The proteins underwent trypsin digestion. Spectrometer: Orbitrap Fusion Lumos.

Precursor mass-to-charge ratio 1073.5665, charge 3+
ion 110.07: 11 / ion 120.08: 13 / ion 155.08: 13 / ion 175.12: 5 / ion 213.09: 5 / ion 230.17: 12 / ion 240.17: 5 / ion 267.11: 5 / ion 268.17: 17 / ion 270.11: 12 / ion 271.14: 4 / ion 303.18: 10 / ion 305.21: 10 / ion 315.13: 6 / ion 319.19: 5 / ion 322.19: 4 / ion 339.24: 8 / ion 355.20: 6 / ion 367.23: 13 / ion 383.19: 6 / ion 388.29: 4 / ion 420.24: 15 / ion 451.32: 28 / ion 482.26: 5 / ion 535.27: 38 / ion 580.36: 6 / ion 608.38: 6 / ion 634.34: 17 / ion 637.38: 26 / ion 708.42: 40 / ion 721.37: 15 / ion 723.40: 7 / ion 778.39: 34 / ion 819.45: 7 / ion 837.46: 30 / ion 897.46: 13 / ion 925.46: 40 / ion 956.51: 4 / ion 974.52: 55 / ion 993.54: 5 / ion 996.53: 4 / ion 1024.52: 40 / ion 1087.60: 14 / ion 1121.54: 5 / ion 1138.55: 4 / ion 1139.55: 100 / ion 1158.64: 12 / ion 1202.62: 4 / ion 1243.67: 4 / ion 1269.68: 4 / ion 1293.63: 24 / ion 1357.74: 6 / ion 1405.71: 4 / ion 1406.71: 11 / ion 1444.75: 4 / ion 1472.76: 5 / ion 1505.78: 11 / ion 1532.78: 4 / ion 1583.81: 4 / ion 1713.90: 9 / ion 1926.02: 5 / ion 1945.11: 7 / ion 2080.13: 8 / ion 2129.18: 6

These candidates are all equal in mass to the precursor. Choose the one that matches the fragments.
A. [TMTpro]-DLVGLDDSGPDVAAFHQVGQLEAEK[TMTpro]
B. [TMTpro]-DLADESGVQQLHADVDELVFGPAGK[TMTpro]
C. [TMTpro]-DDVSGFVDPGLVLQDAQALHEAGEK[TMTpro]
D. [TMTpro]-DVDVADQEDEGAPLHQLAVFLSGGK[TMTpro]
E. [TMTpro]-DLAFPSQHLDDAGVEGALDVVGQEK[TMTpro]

C. Compare the matched b and y ions: 3 for A, 3 for B, 24 for C, 3 for D and 4 for E.

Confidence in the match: very high, 99%
Fragment ions:
immonium H	110.07
immonium F	120.08
PG internal	155.08
DP internal	213.09
HE internal	267.11
PGL internal	268.17
DPG internal	270.11
AQA internal	271.14
intact tag	305.21
QDA internal	315.13
y3 2+	319.19
ALH internal	322.19
PGLV internal	367.23
DPGL internal	383.19
b1	420.24
y1	451.32
b2	535.27
y2	580.36
PGLVLQ internal	608.38
b3	634.34
y3	637.38
y4	708.42
b4	721.37
b5	778.39
y5-H2O	819.45
y5	837.46
a6	897.46
b6	925.46
y6-H2O	956.51
y6	974.52
a7	996.53
b7	1024.52
y7	1087.60
b8-H2O	1121.54
b8	1139.55
y8	1158.64
y9-NH3	1269.68
b10	1293.63
y10	1357.74
b11	1406.71
y11	1472.76
b12	1505.78
y12-NH3	1583.81
y13	1713.90
y17	2080.13